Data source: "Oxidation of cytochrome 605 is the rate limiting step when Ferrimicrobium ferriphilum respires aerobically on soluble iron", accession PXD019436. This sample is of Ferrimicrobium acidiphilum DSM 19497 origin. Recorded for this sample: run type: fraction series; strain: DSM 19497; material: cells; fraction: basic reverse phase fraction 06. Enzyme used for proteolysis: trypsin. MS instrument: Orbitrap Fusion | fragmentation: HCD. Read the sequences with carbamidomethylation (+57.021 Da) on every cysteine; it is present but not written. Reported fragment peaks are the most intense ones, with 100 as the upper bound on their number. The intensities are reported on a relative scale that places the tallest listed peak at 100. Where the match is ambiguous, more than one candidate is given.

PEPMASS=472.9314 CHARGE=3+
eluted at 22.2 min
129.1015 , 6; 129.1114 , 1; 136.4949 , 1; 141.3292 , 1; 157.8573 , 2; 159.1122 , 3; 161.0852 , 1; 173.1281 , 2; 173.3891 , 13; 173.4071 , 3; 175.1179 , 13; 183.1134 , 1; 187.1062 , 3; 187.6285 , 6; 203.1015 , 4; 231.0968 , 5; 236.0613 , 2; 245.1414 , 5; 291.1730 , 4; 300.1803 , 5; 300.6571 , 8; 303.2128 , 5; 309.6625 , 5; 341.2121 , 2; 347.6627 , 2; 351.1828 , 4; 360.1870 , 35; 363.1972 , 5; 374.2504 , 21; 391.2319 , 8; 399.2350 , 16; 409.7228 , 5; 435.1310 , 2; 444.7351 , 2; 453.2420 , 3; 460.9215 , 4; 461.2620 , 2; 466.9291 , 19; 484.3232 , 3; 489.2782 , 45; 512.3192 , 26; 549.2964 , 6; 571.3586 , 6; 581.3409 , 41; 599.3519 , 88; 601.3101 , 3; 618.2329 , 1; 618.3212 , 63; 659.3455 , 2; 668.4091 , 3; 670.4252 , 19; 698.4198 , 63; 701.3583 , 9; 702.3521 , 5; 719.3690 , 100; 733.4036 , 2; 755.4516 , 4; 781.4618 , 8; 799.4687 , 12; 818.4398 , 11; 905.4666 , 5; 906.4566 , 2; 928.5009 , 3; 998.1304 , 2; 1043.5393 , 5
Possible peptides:
1. RLELSVTEDAKR | 0.99
Modifications: none
Monoisotopic mass: 1415.7732 Da
Bond coverage: 9 of 11
Source protein: Chaperone protein ClpB (clpB, A0A0D8FVV8)
Taxon: Ferrimicrobium acidiphilum
Precursor neutral mass: 1415.772 Da
Order taken from the database: R1-E3
Fragment ions:
175.1179  y_1
303.2128  y_2
374.2504  y_3
187.6285  y_3++
489.2782  y_4
245.1414  y_4++
618.3212  y_5
309.6625  y_5++
719.3690  y_6
360.1870  y_6++
818.4398  y_7
409.7228  y_7++
905.4666  y_8
453.2420  y_8++
399.2350  b_3
512.3192  b_4
599.3519  b_5
300.1803  b_5++
698.4198  b_6
799.4687  b_7
928.5009  b_8
1043.5393  b_9
300.6571  y_5-H2O++
701.3583  y_6-H2O
702.3521  y_6-NH3
351.1828  y_6-H2O++
581.3409  b_5-H2O
291.1730  b_5-H2O++
781.4618  b_7-H2O
391.2319  b_7-H2O++
129.1114  a_1
484.3232  a_4
571.3586  a_5
670.4252  a_6
466.9291  prec-H2O+++
159.1122  SV-CO internal
187.1062  SV internal
203.1015  TE-CO internal
231.0968  TE internal